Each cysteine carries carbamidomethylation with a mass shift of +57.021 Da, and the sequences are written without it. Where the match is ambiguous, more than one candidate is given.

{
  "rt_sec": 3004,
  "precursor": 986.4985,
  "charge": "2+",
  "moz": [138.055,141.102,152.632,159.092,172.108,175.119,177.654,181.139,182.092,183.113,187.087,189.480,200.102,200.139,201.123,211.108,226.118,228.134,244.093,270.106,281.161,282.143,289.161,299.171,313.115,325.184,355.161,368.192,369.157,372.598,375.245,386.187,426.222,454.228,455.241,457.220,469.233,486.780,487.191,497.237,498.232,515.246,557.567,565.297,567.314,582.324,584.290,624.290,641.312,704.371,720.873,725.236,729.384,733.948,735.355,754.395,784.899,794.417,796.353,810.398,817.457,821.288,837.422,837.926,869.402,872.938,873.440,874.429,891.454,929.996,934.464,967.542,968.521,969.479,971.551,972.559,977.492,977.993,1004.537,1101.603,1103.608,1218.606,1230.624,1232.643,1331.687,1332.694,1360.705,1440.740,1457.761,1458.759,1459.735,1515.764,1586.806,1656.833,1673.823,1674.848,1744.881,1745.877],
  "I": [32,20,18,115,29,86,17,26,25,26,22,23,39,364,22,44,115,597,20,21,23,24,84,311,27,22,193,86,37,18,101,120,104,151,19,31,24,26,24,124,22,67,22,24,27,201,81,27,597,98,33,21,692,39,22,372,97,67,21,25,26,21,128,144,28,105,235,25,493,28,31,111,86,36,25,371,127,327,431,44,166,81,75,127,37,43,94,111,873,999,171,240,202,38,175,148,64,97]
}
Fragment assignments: 175.119 (y1), 289.161 (y2), 426.222 (y3), 584.290 (y5), 641.312 (y6), 754.395 (y7), 891.454 (y8), 1004.537 (y9), 1103.608 (y10), 1232.643 (y11), 1360.705 (y12), 1457.761 (y13), 729.384 (y13^2), 1586.806 (y14), 1673.823 (y15), 837.422 (y15^2), 1744.881 (y16), 872.938 (y16^2), 228.134 (b2), 299.171 (b3), 515.246 (b5), 869.402 (b8), 1218.606 (b11), 1331.687 (b12), 624.290 (y6-NH3), 873.440 (y8-H2O), 874.429 (y8-NH3), 1440.740 (y13-NH3), 720.873 (y13-NH3^2), 784.899 (y14-H2O^2), 211.108 (b2-NH3), 281.161 (b3-H2O), 282.143 (b3-NH3), 368.192 (b4-H2O), 497.237 (b5-H2O), 200.139 (a2), 977.492 (parent-H2O^2), 977.993 (parent-NH3^2), 226.118 (PQ internal), 355.161 (EPQ internal), 454.228 (PQEV internal), 567.314 (PQEVL internal), 704.371 (PQEVLH internal), 837.926 (y15^2 M+1), 1332.694 (b12 M+1), 1458.759 (y13 M+1), 1745.877 (y16 M+1)
Matches: {"NLASEPQEVLHIGSAHNR": 0.90}
PTMs: none; Chemical formula: C83H134N28O28; Calculated mass: 1970.9922 Da; Precursor mass error: -5.0 ppm; Intensity explained: 77%; Bond coverage: 15 of 17; Protein: PDZ and LIM domain protein 1 (PDLIM1, O00151); Position in protein: 105-122

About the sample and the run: Derived from Homo sapiens. Conditions of this sample: strain: HCA2-hTert; material: primary fibroblasts; genotype: ATG7 knockout; treatment: heavy SILAC labeling (13C6 Arg, 13C6 Lys); time: 6 days of labeling; medium: SILAC MEM with 15% dialyzed FBS; setting: confluent quiescent culture. These are HCD spectra.